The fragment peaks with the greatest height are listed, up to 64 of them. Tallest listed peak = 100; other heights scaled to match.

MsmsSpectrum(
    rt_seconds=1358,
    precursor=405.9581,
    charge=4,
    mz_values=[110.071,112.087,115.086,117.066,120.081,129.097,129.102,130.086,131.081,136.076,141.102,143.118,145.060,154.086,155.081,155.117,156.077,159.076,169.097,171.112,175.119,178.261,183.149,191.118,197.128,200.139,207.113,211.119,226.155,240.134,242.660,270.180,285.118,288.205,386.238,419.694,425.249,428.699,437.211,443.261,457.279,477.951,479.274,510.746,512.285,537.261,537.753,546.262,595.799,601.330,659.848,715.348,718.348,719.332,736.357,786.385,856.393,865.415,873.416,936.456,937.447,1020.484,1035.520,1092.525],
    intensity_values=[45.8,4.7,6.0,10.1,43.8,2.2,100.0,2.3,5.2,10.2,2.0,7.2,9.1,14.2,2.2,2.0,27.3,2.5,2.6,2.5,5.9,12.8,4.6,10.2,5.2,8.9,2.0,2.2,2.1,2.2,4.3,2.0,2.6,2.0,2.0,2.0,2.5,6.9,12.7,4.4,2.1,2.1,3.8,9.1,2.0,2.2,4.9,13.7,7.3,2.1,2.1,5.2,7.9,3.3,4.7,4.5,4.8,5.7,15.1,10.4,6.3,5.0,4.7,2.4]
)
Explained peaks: 156.077 = y1, 715.348 = y6, 786.385 = y7, 873.416 = y8, 437.211 = y8(2+), 1020.484 = y9, 510.746 = y9(2+), 546.262 = y10(2+), 595.799 = y11(2+), 659.848 = y12(2+), 145.060 = b2, 601.330 = b7, 856.393 = y8-NH3, 428.699 = y8-NH3(2+), 537.261 = y10-H2O(2+), 537.753 = y10-NH3(2+), 285.118 = b4-H2O, 207.113 = b5-H2O(2+), 512.285 = b6-H2O, 117.066 = a2, 131.081 = SA-CO internal, 143.118 = VA-CO internal, 159.076 = SA internal, 171.112 = VA internal, 200.139 = AK internal, 386.238 = SAKV internal, 110.071 = imm. H, 112.087 = imm. R-NH3, 120.081 = imm. F
Candidates, best first: {"SGSAKVAFSATRSTNH": 0.99}
PTMs: none
Chemical formula: C67H109N23O24
Error: +1.1 ppm
Intensity explained: 51%
Cleavages seen: 9 of 15
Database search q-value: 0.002
Protein match: Cerebellin-2 (CBLN2, Q8IUK8)
Protein positions: 88-103
Precursor neutral mass: 1619.803 Da
Order taken from the database: S1-G2, S3-A4, T11-N15

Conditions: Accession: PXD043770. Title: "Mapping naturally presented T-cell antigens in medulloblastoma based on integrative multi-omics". The sample originates from Homo sapiens. Data were acquired on peptides that had not been treated with a protease. MS instrument: Orbitrap Fusion Lumos | fragmentation: HCD.